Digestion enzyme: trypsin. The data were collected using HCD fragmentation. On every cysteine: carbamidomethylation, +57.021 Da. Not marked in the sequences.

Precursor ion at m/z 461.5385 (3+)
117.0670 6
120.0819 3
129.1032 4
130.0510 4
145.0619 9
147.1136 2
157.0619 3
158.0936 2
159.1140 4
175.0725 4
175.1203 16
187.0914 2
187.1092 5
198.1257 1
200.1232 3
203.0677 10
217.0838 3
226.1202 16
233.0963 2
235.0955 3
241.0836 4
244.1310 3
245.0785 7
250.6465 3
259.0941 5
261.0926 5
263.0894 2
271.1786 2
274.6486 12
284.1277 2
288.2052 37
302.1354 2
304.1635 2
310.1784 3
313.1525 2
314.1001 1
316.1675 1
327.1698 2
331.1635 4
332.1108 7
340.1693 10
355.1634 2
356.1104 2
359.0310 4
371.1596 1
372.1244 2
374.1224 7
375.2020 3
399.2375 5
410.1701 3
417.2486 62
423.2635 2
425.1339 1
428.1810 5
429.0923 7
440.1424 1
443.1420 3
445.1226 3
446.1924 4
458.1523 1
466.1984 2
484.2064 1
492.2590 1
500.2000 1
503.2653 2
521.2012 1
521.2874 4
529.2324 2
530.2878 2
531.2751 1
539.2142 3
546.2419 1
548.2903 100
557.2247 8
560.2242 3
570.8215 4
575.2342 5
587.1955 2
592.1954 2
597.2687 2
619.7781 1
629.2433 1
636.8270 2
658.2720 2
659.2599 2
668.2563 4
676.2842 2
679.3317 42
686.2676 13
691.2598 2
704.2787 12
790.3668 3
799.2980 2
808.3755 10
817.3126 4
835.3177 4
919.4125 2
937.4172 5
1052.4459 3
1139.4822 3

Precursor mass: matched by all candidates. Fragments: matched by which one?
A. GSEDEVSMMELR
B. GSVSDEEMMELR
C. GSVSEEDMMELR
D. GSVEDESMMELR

The peptide is GSVSDEEMMELR (B). Matched b and y ion counts: 11 for A, 19 for B, 15 for C and 13 for D.

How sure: very high, 99%
Annotated peaks: 117.07 (a2), 145.06 (b2), 158.09 (y1-17), 159.11 (int(SV-28)), 175.07 (int(SD-28)), 175.12 (y1), 187.11 (int(SV)), 200.12 (y3-18^2+), 203.07 (int(SD)), 217.08 (int(DE-28)), 226.12 (b3-18), 233.10 (int(EM-28)), 235.10 (int(MM-28)), 241.08 (int(EE-18)), 244.13 (b3), 245.08 (int(DE)), 259.09 (int(EE)), 261.09 (int(EM)), 263.09 (int(MM)), 271.18 (y2-17), 274.65 (y4^2+), 284.13 (int(VSD-18)), 288.21 (y2), 302.14 (int(VSD)), 313.15 (b4-18), 314.10 (int(SDE-18)), 331.16 (b4), 332.11 (int(SDE)), 340.17 (y5^2+), 356.11 (int(DEE-18)), 374.12 (int(DEE)), 399.24 (y3-18), 417.25 (y3), 428.18 (b5-18), 446.19 (b5), 548.29 (y4), 557.22 (b6-18), 575.23 (b6), 619.78 (y10^2+), 676.28 (a7), 679.33 (y5), 686.27 (b7-18), 704.28 (b7), 790.37 (y6-18), 808.38 (y6), 817.31 (b8-18), 835.32 (b8), 919.41 (y7-18), 937.42 (y7), 1052.45 (y8), 1139.48 (y9)